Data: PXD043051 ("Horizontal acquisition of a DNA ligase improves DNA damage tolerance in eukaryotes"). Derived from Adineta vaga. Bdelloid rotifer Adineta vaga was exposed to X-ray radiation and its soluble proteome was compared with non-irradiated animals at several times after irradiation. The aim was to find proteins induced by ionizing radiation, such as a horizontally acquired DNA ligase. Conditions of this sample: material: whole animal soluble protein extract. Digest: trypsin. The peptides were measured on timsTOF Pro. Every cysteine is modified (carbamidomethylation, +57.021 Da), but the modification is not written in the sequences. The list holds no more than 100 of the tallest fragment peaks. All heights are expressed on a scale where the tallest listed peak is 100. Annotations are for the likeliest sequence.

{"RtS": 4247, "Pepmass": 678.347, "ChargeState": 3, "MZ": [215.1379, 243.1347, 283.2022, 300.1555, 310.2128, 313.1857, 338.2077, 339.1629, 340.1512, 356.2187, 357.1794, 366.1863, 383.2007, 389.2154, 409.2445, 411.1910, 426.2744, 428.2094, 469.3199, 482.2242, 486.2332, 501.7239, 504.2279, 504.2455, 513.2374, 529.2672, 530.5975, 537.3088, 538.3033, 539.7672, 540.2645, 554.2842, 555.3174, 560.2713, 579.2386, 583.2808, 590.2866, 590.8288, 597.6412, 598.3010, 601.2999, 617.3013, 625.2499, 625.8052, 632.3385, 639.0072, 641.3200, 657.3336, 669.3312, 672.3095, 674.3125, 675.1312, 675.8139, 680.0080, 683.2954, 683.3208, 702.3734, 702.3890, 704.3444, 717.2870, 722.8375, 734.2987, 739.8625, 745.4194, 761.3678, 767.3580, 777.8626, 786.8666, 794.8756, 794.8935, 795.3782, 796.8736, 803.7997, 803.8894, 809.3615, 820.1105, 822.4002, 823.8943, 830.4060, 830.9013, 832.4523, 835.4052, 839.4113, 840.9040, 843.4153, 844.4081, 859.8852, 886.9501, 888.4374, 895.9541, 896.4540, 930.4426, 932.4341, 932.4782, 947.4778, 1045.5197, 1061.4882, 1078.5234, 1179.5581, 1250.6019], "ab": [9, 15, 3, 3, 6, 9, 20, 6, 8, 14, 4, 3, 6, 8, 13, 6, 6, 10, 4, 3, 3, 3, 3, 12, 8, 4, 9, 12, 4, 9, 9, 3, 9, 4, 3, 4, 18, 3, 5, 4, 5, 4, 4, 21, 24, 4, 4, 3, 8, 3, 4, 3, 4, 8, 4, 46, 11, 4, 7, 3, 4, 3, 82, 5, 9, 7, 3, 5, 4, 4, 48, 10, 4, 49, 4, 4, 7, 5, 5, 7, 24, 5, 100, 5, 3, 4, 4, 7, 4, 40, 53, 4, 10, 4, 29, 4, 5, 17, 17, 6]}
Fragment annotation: y3 +NQK (389.2154), y4 +D (504.2455), y6 +VK[Methyl] (745.4194), y7 +S (832.4523), y8 +D (947.4778), y9 +M (1078.5234), y9^2 (539.7672), y10 +T (1179.5581), y10^2 (590.2866), y11 +A (1250.6019), y11^2 (625.8052), y12^2 +D (683.3208), y13^2 +L (739.8625), y14^2 +Q (803.8894), y15^2 +A (839.4113), y16^2 +L (895.9541), y16^3 (597.6412), b2 +EL (243.1347), b3 +L (356.2187), b5 +AQ (555.3174), y4-H2O (486.2332), y8-NH3 (930.4426), y9-NH3 (1061.4882), y11-NH3^2 (617.3013), y12-H2O^2 (674.3125), y14-H2O^2 (794.8935), y14-NH3^2 (795.3782), y15-H2O^2 (830.4060), y15-NH3^2 (830.9013), y16-H2O^2 (886.9501), b3-H2O (338.2077), b4-H2O (409.2445), b5-H2O (537.3088), a2 (215.1379), LDA internal (300.1555), LAQ internal (313.1857), QLD internal (357.1794), LLAQ internal (426.2744), y9^2 isotope (540.2645), y16^2 isotope (896.4540)
Likeliest peptide: ELLAQLDATMDSVK[Methyl]DNQK - 0.30; alternatively ELLAQLDATMD[Methyl]SVKDNQK - 0.05
Precursor neutral mass: 2032.019 Da